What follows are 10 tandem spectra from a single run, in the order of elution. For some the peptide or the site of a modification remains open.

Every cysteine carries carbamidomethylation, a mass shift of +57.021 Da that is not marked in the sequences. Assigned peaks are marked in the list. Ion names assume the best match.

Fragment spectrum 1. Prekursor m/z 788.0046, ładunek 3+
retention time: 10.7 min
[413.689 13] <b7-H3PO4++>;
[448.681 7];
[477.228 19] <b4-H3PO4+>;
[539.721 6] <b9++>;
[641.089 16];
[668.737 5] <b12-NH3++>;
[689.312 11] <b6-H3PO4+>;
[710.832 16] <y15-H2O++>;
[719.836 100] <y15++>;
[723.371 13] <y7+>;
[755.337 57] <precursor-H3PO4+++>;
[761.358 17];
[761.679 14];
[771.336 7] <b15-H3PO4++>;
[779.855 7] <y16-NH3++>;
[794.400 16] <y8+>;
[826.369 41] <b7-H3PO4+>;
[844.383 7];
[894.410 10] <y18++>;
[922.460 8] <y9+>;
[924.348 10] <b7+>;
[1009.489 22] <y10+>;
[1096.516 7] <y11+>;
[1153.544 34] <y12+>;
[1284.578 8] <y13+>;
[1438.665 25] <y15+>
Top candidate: NRHS[Phospho]PDHPGMGSSQASSSSSLR (probable, 90%)
PTMs: phosphorylation on S4
Calculated mass: 2360.9917 Da
Share of listed intensity explained: 88%
Cleavages seen: 9 of 21

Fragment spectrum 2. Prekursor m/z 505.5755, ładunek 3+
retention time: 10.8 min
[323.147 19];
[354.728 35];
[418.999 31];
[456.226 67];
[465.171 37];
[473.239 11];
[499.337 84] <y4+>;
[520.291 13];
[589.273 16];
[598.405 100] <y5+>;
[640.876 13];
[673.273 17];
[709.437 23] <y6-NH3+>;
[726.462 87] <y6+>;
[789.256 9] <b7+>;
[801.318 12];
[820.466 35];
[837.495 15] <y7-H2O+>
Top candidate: NHGSS[Phospho]PEQVVRPK (possible, 55%) / NHGS[Phospho]SPEQVVRPK (unlikely, 35%)

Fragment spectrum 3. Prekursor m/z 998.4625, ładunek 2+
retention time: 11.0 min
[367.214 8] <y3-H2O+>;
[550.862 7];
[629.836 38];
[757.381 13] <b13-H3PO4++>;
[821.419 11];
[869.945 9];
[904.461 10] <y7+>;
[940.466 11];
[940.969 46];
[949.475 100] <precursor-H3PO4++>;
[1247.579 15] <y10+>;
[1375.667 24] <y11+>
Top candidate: TSS[Phospho]KHKEDVYENLHTK (unlikely, 35%) / TS[Phospho]SKHKEDVYENLHTK (unlikely, 30%) / T[Phospho]SSKHKEDVYENLHTK (unlikely, 20%)

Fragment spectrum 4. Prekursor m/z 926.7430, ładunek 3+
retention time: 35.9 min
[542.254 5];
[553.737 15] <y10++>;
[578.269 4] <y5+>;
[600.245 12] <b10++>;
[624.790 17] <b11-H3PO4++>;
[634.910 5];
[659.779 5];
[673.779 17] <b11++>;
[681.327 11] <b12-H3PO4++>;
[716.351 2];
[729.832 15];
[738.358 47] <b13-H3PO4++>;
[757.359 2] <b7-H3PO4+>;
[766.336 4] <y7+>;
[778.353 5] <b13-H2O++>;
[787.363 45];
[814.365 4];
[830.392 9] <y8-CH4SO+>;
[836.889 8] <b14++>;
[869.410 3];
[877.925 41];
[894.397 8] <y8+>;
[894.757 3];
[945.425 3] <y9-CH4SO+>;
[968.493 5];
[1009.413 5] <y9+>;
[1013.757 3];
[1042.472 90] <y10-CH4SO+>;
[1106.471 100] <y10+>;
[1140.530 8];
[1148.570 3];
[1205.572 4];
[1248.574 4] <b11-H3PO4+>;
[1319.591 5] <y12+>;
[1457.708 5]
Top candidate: ARPPS[Phospho]EHNTEFLNVPDQGMAGM[Oxidation]QR (possible, 55%) / ARPPSEHNT[Phospho]EFLNVPDQGMAGM[Oxidation]QR (unlikely, 25%) / ARPPS[Phospho]EHNTEFLNVPDQGM[Oxidation]AGMQR (unlikely, 10%)

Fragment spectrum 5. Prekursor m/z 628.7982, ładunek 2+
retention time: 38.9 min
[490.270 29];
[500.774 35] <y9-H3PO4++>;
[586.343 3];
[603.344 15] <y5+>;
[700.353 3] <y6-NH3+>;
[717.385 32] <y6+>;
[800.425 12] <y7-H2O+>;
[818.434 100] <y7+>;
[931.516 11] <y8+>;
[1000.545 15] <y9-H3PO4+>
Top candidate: SAS[Phospho]ITNLSLDR (probable, 90%) / S[Phospho]ASITNLSLDR (unlikely, 5%)
PTMs: phosphorylation on S3
Calculated mass: 1255.5809 Da
Share of listed intensity explained: 87%
Cleavages seen: 4 of 10

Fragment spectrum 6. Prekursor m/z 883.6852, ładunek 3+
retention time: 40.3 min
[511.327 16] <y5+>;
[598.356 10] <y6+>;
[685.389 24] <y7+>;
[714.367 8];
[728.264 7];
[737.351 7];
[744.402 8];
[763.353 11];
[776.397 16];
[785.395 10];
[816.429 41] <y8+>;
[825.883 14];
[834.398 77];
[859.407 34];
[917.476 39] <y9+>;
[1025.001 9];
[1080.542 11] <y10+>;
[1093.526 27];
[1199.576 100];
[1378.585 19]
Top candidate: LDSSEMDHS[Phospho]ENEDYTMSSPLPGK (unlikely, 30%) / LDSS[Phospho]EMDHSENEDYTMSSPLPGK (unlikely, 30%) / LDS[Phospho]SEMDHSENEDYTMSSPLPGK (unlikely, 25%)

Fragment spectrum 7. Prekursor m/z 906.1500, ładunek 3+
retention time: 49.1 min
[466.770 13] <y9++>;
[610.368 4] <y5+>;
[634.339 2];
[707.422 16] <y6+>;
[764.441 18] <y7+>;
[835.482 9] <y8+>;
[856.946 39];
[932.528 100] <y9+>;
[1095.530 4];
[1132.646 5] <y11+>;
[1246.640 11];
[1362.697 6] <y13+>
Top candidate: SKS[Phospho]PPKVPIVIQDDSLPAGPPPQIR (likely, 65%) / S[Phospho]KSPPKVPIVIQDDSLPAGPPPQIR (unlikely, 25%)

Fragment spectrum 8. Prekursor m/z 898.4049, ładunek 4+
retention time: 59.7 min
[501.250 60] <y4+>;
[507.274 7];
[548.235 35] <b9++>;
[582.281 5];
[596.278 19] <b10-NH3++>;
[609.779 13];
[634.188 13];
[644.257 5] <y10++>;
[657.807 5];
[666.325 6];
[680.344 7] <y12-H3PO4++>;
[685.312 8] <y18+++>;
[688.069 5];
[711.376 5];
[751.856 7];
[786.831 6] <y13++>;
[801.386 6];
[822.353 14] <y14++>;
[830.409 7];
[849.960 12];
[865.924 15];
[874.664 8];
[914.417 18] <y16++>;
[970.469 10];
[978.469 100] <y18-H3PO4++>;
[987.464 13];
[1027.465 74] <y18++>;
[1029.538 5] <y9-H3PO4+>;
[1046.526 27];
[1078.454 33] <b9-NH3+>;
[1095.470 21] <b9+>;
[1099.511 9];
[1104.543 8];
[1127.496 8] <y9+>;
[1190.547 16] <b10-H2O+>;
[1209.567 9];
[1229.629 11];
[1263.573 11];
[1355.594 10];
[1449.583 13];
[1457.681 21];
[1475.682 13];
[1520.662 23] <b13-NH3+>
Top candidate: QLSQHEENELAEEPEALADGLCSMKLS[Phospho]PPCK (likely, 80%) / QLSQHEENELAEEPEALADGLCS[Phospho]MKLSPPCK (unlikely, 10%)

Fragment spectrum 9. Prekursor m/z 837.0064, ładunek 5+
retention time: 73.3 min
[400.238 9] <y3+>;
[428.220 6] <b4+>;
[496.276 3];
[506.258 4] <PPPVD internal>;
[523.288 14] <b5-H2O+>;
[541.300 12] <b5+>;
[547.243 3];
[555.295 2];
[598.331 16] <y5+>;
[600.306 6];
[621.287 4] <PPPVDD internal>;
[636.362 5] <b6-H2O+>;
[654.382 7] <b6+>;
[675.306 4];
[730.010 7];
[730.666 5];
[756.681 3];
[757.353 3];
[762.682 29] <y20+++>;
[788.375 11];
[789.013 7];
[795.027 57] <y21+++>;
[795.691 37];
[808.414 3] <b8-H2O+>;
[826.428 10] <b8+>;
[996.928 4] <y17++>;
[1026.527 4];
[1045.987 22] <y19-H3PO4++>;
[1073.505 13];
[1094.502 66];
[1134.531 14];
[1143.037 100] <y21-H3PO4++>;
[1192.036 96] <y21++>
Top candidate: EALNIIGDISTSTVSTPVPPPVDDTWLQSASSHS[Phospho]PTPQR (possible, 55%) / EALNIIGDISTSTVSTPVPPPVDDTWLQSASS[Phospho]HSPTPQR (unlikely, 10%) / EALNIIGDISTSTVSTPVPPPVDDTWLQSAS[Phospho]SHSPTPQR (unlikely, 10%) / EALNIIGDISTSTVSTPVPPPVDDTWLQS[Phospho]ASSHSPTPQR (unlikely, 5%)

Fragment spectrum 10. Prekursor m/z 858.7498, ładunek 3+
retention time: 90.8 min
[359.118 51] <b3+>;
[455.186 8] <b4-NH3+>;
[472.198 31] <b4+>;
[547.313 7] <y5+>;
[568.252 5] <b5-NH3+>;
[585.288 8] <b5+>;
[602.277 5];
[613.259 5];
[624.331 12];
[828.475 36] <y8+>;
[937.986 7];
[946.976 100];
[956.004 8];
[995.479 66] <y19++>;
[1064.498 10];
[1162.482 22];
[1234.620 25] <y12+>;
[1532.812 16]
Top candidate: DNELLPPPS[Phospho]PSLGSFDPLAELTGK (likely, 70%) / DNELLPPPSPS[Phospho]LGSFDPLAELTGK (unlikely, 20%)

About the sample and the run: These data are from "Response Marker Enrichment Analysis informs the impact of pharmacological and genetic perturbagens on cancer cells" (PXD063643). Organism of origin: Homo sapiens. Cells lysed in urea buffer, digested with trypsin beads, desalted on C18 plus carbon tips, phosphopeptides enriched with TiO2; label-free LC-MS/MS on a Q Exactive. Recorded for this sample: strain: MV4-11; material: acute myeloid leukaemia cell line cells; health: acute myeloid leukaemia; extract: phosphopeptide enrichment (TiO2). The peptides result from digestion with trypsin. Instrument = Q Exactive.